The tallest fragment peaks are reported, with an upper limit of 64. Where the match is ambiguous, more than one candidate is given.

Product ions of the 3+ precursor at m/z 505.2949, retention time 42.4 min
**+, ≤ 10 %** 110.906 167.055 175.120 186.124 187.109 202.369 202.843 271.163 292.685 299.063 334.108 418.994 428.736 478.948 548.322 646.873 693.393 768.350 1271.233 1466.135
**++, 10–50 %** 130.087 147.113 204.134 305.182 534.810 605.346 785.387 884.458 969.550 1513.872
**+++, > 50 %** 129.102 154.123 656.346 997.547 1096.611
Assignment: IRRDDEVIVLTGK (prob. 0.99)
Mods: none; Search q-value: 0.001; Order not shown by the fragments: I1-D4
Ions assigned:
1096.611	b9
997.547	b8
129.102	y1-H2O
656.346	b5
204.134	y2
884.458	b7
785.387	b6
969.550	a8
147.113	y1
130.087	y1-NH3
1513.872	precursor
305.182	y3
605.346	b10^2+
271.163	b4^2+
646.873	b11-H2O^2+
187.109	y2-NH3
186.124	y2-H2O

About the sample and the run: Runs appear to be phosphoproteomic analyses (HAMMOC phosphopeptide enrichment) of Klebsiella pneumoniae and a magA-related sample. Digestion of the proteins employed trypsin.